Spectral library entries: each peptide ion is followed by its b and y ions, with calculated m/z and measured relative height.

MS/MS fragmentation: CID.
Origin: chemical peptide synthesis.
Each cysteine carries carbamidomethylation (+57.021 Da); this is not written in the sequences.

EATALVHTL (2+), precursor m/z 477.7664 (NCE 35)
[
201.087 = 3 "b2"
233.150 = 3 "y2"
327.203 = 4 "y6^2"
370.208 = 30 "y3"
373.172 = 2 "b4"
377.727 = 7 "y7^2"
412.219 = 28 "b8^2"
413.245 = 1 "y8^2"
469.277 = 100 "y4"
486.256 = 2 "b5"
582.361 = 37 "y5"
585.324 = 7 "b6"
653.398 = 7 "y6"
722.383 = 2 "b7"
754.446 = 8 "y7"
823.431 = 9 "b8"
]

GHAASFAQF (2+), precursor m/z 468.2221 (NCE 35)
[
166.086 = 32 "y1"
294.145 = 16 "y2"
321.653 = 38 "b7^2"
337.162 = 3 "b4"
365.182 = 6 "y3"
385.683 = 81 "b8^2"
424.194 = 5 "b5"
512.250 = 3 "y4"
571.262 = 18 "b6"
599.282 = 2 "y5"
642.299 = 44 "b7"
770.358 = 100 "b8"
]

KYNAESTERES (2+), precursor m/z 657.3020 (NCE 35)
[
292.166 = 6 "b2"
354.662 = 2 "y6^2"
391.194 = 17 "y3"
406.208 = 12 "b3"
477.246 = 9 "b4"
520.236 = 7 "y4"
540.259 = 37 "b9^2"
593.255 = 6 "y10^2"
604.781 = 37 "b10^2"
606.288 = 6 "b5"
621.284 = 33 "y5"
693.320 = 11 "b6"
708.316 = 50 "y6"
794.368 = 2 "b7"
837.358 = 45 "y7"
908.396 = 49 "y8"
923.411 = 9 "b8"
1022.439 = 100 "y9"
1185.502 = 98 "y10"
]

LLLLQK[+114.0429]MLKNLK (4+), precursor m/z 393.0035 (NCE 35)
[
227.175 = 10 "b2"
340.259 = 1 "b3"
374.240 = 2 "y3"
410.585 = 6 "y9^3"
448.279 = 100 "y10^3"
485.974 = 32 "y11^3"
494.802 = 7 "y7^2"
558.832 = 11 "y8^2"
615.419 = 7 "y5"
]

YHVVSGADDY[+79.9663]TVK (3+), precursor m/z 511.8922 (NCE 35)
[
147.113 = 6 "y1"
200.603 = 3 "b3^2"
246.181 = 9 "y2"
293.653 = 4 "b5^2"
301.130 = 9 "b2"
322.164 = 3 "b6^2"
347.229 = 12 "y3"
353.146 = 14 "y5^2"
357.682 = 39 "b7^2"
400.198 = 6 "b3"
410.660 = 100 "y6^2"
415.196 = 31 "b8^2"
446.178 = 17 "y7^2"
472.709 = 49 "b9^2"
474.689 = 19 "y8^2"
499.266 = 26 "b4"
567.739 = 6 "y10^2"
586.298 = 11 "b5"
590.259 = 22 "y4"
594.224 = 11 "b10^2"
617.274 = 11 "y11^2"
643.320 = 15 "b6"
644.748 = 15 "b11^2"
685.803 = 3 "y12^2"
694.282 = 9 "b12^2"
705.286 = 28 "y5"
714.357 = 45 "b7"
820.312 = 33 "y6"
829.384 = 7 "b8"
944.411 = 2 "b9"
]

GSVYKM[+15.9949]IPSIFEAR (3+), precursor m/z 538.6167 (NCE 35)
[
244.129 = 5 "b3"
246.156 = 14 "y2"
261.637 = 12 "y4^2"
318.179 = 9 "y5^2"
341.665 = 7 "b6^2"
361.695 = 3 "y6^2"
375.199 = 22 "y3"
398.207 = 41 "b7^2"
407.193 = 10 "b4"
410.222 = 93 "y7^2"
446.733 = 29 "b8^2"
466.764 = 9 "y8^2"
490.250 = 19 "b9^2"
522.267 = 100 "y4"
546.792 = 5 "b10^2"
604.329 = 10 "y10^2"
620.326 = 17 "b11^2"
635.351 = 22 "y5"
682.323 = 16 "b6"
684.847 = 12 "b12^2"
685.860 = 45 "y11^2"
720.366 = 5 "b13^2"
722.383 = 26 "y6"
735.395 = 12 "y12^2"
778.911 = 5 "y13^2"
795.407 = 76 "b7"
819.436 = 45 "y7"
892.460 = 5 "b8"
979.492 = 9 "b9"
1092.576 = 2 "b10"
]

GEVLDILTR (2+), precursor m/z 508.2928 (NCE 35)
[
175.119 = 11 "y1"
187.071 = 19 "b2"
251.671 = 2 "y4^2"
276.167 = 50 "y2"
286.140 = 46 "b3"
365.727 = 1 "y6^2"
389.251 = 42 "y3"
399.224 = 43 "b4"
415.261 = 54 "y7^2"
479.782 = 9 "y8^2"
502.335 = 23 "y4"
514.251 = 5 "b5"
617.362 = 96 "y5"
627.335 = 38 "b6"
730.446 = 100 "y6"
740.419 = 54 "b7"
829.514 = 52 "y7"
841.467 = 16 "b8"
]

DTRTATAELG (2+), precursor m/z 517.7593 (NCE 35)
[
189.123 = 6 "y2"
318.166 = 2 "y3"
389.203 = 2 "y4"
423.701 = 6 "b8^2"
480.243 = 100 "b9^2"
490.251 = 2 "y5"
545.268 = 2 "b5"
646.315 = 3 "b6"
717.353 = 6 "b7"
846.395 = 26 "b8"
]

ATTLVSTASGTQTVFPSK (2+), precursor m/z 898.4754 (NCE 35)
[
331.198 = 52 "y3"
387.224 = 1 "b4"
478.266 = 100 "y4"
486.292 = 5 "b5"
573.324 = 2 "b6"
577.334 = 5 "y5"
674.372 = 2 "b7"
678.382 = 10 "y6"
745.409 = 11 "b8"
806.441 = 7 "y7"
832.441 = 10 "b9"
889.463 = 25 "b10"
907.488 = 6 "y8"
964.510 = 34 "y9"
990.510 = 3 "b11"
1051.542 = 43 "y10"
1118.569 = 7 "b12"
1122.579 = 12 "y11"
1219.616 = 5 "b13"
1223.627 = 6 "y12"
1310.659 = 20 "y13"
1318.685 = 55 "b14"
1409.727 = 3 "y14"
1465.753 = 55 "b15"
1649.838 = 2 "b17"
]

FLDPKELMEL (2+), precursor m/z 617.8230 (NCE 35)
[
261.160 = 33 "b2"
376.187 = 40 "b3"
392.185 = 5 "y3"
422.234 = 1 "b7^2"
430.233 = 1 "y7^2"
473.239 = 2 "b4"
487.747 = 21 "y8^2"
505.269 = 6 "y4"
544.289 = 2 "y9^2"
552.276 = 93 "b9^2"
601.334 = 6 "b5"
730.377 = 3 "b6"
843.461 = 18 "b7"
859.459 = 58 "y7"
974.502 = 100 "b8"
1087.570 = 1 "y9"
1103.544 = 19 "b9"
]

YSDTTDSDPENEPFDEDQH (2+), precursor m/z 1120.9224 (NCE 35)
[
399.162 = 3 "y3"
467.177 = 4 "b4"
528.205 = 6 "y4"
568.225 = 4 "b5"
643.232 = 10 "y5"
683.252 = 11 "b6"
770.284 = 5 "b7"
790.300 = 4 "y6"
885.311 = 48 "b8"
887.353 = 100 "y7"
938.361 = 4 "y16^2"
982.364 = 1 "b9"
995.875 = 4 "y17^2"
1016.396 = 13 "y8"
1111.406 = 4 "b10"
1130.438 = 4 "y9"
1225.449 = 5 "b11"
1259.481 = 2 "y10"
1354.492 = 35 "b12"
1356.534 = 90 "y11"
1471.561 = 10 "y12"
1558.593 = 11 "y13"
1598.613 = 4 "b14"
1673.620 = 5 "y14"
1713.640 = 4 "b15"
1774.667 = 3 "y15"
1842.682 = 2 "b16"
1957.709 = 3 "b17"
]

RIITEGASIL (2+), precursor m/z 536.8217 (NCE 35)
[
245.186 = 11 "y2"
270.192 = 7 "b2"
332.218 = 11 "y3"
383.277 = 4 "b3"
414.732 = 15 "b8^2"
460.277 = 7 "y5"
471.274 = 100 "b9^2"
484.324 = 11 "b4"
589.319 = 7 "y6"
613.367 = 11 "b5"
670.388 = 4 "b6"
741.425 = 37 "b7"
803.451 = 11 "y8"
828.457 = 54 "b8"
941.541 = 35 "b9"
]

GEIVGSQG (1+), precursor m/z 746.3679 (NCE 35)
[
291.130 = 2 "y3"
300.155 = 6 "b3"
348.151 = 14 "y4"
399.224 = 23 "b4"
447.220 = 44 "y5"
456.245 = 10 "b5"
543.277 = 37 "b6"
560.304 = 20 "y6"
671.336 = 100 "b7"
]

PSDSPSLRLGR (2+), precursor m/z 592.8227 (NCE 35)
[
300.119 = 1 "b3"
345.224 = 2 "y3"
387.151 = 1 "b4"
399.751 = 3 "y7^2"
443.267 = 100 "y8^2"
484.204 = 1 "b5"
501.326 = 4 "y4"
544.296 = 2 "y10^2"
684.320 = 2 "b7"
798.494 = 2 "y7"
885.526 = 1 "y8"
1010.527 = 2 "b10"
]